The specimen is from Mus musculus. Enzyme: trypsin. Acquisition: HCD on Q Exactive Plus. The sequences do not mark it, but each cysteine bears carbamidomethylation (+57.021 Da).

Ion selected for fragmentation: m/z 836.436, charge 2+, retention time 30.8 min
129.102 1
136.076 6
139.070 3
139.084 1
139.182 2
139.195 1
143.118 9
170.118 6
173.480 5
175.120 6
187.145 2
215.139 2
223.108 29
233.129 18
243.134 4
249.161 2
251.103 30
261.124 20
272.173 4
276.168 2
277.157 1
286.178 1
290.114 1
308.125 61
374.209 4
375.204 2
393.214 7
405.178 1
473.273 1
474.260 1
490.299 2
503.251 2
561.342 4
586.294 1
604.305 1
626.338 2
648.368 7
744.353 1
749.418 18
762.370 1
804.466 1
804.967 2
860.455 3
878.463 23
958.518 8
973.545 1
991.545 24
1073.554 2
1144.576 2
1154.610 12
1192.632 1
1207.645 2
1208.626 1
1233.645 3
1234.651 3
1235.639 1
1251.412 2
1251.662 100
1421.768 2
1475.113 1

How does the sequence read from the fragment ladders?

Precursor (2+) at m/z 836.436: neutral mass 1670.857 Da.

y series, reading in from the C-terminus, initial value water plus a proton (19.018):
y1 175.120: +156.102 = R
y2 276.168: +101.048 = T
y ion 490.299: +214.131 = a mass that would fit L/I + T
y ion 561.342: +71.043 = A
y ion 648.368: +87.026 = S
y ion 749.418: +101.050 = T
y ion 878.463: +129.045 = E
y ion 991.545: +113.082 = L/I
y ion 1154.610: +163.065 = Y
y ion 1251.662: +97.052 = P
y ion 1421.768: +170.106 = a mass that would fit A + V, or G + L/I
Step from the last y ion to MH+: 250.10 = a mass that would fit S + Y

b series read N-terminus first; origin at a proton (1.007):
b2 251.103: +250.096 = a mass that would fit S + Y
b3 308.125: +57.022 = G

Joining the ladders at b 308.125 and y 1251.662: 113.09 = L/I

What the steps support is <gap 250.096>GLPYLETSA<gap 214.131>TR; they leave the rest open. L = Leu or Ile.

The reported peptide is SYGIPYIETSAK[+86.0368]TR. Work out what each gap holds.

- SY: calculated 250.095, observed 250.096
- K[+86.0368]: calculated 214.132, observed 214.131
Whole peptide: calculated 1670.852 Da, measured 1670.857.

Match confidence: 90%
Identified fragments: 1251.66 = y10, 308.13 = b3, 251.10 = b2, 223.11 = a2, 991.55 = y8, 878.46 = y7, 261.12 = internal-PY, 233.13 = internal-PY-CO, 749.42 = y6, 1154.61 = y9, 648.37 = y5, 136.08 = imm Y, 175.12 = y1, 374.21 = internal-IPY, 561.34 = y4, 243.13 = internal-IE, 1234.65 = y10-H2O 13C, 1233.65 = y10-H2O, 860.46 = y7-H2O, 215.14 = internal-IE-CO, 503.25 = internal-PYIE, 626.34 = y10 2+, 1421.77 = y12, 490.30 = y3, 276.17 = y2, 249.16 = internal-YI-CO, 286.18 = internal-AK[+86.0368], 473.27 = y3-NH3, 277.16 = internal-YI, 474.26 = internal-TSAK[+86.0368], 290.11 = b3-H2O